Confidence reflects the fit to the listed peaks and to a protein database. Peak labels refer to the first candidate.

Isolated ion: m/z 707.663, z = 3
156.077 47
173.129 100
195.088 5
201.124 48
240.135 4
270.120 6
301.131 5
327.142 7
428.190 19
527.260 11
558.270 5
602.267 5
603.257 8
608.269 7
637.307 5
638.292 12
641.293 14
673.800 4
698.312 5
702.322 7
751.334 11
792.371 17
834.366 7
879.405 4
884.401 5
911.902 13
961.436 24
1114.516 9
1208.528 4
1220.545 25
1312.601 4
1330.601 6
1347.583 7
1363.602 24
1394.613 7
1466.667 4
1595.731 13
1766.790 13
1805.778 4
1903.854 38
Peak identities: 156.077 (y1 +H); 270.120 (y2 +N); 327.142 (y3 +G); 428.190 (y4 +T); 527.260 (y5 +V); 792.371 (y7 +HQ); 879.405 (y8 +S); 1363.602 (y13); 201.124 (b2 +TV); 1114.516 (b11); 1466.667 (b14 +QSH); 637.307 (y6-H2O); 638.292 (y6-NH3); 173.129 (a2); 195.088 (internal HG); 301.131 (internal YH)
Interpretation: TVVGTYHGSPDQSHQVTGNH (confident, 99%)
Matched intensity: 57%; Bonds covered: 11 of 19; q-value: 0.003; Species: Homo sapiens; Order not fixed by the main ion series: T1-V2, V3-H7, G8-D11

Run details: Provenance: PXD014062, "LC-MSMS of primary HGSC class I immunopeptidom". Organism: Homo sapiens. Experimental condition: material: ovarian tumor tissue; clinical group: high-grade serous ovarian carcinoma; extract: MHC class I immunoprecipitated peptides (W6/32). The samples were not digested with a protease. Analysis was carried out on Q Exactive HF.